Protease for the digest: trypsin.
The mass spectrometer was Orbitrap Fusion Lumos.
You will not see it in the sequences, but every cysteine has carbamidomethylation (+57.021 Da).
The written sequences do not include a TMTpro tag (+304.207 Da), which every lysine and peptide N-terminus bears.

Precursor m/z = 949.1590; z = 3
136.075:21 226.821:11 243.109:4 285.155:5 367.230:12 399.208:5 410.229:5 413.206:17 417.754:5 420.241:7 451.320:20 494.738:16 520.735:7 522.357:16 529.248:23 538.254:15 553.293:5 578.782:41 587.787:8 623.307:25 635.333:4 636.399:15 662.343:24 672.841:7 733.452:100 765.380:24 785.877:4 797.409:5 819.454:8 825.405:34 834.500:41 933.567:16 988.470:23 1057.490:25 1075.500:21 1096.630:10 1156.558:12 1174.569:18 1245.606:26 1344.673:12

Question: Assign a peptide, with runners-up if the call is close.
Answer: DQNYYSVAVNAGYYVTPNAK
Probability correct: 99%
Alternatives: none found

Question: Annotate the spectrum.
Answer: imm Y at 136.075, int QN at 243.109, int AVN at 285.155, y4++ at 367.230, y5++ at 417.754, b1 at 420.241, y1 at 451.320, y2 at 522.357, y3 at 636.399, b3 at 662.343, y4 at 733.452, a4 at 797.409, b4 at 825.405, y5 at 834.500, y6 at 933.567, b5 at 988.470, b6-H2O at 1057.490, b6 at 1075.500, y7 at 1096.630, b7-H2O at 1156.558, b7 at 1174.569, b8 at 1245.606, b9 at 1344.673